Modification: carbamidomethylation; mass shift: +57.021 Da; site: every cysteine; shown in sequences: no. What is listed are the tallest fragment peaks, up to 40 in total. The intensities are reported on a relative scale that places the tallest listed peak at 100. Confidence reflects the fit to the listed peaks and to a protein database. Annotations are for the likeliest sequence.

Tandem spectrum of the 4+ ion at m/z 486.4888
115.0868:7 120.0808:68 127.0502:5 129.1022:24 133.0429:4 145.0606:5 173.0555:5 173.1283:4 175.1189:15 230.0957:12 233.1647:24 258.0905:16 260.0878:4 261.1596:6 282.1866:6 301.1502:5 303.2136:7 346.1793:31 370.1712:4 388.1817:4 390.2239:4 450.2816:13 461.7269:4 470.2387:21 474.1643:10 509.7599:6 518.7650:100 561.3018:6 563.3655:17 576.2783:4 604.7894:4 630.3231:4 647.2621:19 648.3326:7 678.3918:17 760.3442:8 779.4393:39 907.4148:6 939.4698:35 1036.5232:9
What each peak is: y1 175.1189 | y2 303.2136 | y3 450.2816 | y4 563.3655 | y4(2+) 282.1866 | y5 678.3918 | y6 779.4393 | y6(2+) 390.2239 | y7 939.4698 | y7(2+) 470.2387 | y8 1036.5232 | y8(2+) 518.7650 | y8(3+) 346.1793 | y9(2+) 576.2783 | y10(2+) 604.7894 | b2 261.1596 | b5 561.3018 | b6 648.3326 | b9 907.4148 | y7-17(2+) 461.7269 | y8-18(2+) 509.7599 | b6-18 630.3231 | b8-17(2+) 388.1817 | a2 233.1647 | SG-18 internal 127.0502 | SG internal 145.0606 | GD internal 173.0555 | PC-28 internal 230.0957 | PC internal 258.0905 | GDS internal 260.0878 | KGD internal 301.1502 | DPCT internal 474.1643 | imm F 120.0808 | imm C(cam) 133.0429
Candidate sequences:
1. FLKGDSSGDPCTDLFKR (firm)
Modifications: only the fixed ones; Chemical formula: C84H131N23O28S; Mass error: +0.3 ppm; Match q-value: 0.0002; Observed mass: 1941.926 Da

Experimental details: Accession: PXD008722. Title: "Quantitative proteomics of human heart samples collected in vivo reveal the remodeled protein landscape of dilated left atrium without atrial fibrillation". The biological material was derived from Homo sapiens. The sample: material: right atrium biopsy; clinical group: mitral valve regurgitation; fraction: 1. The digest was prepared with trypsin. The instrument was Q Exactive, and the fragmentation method was HCD.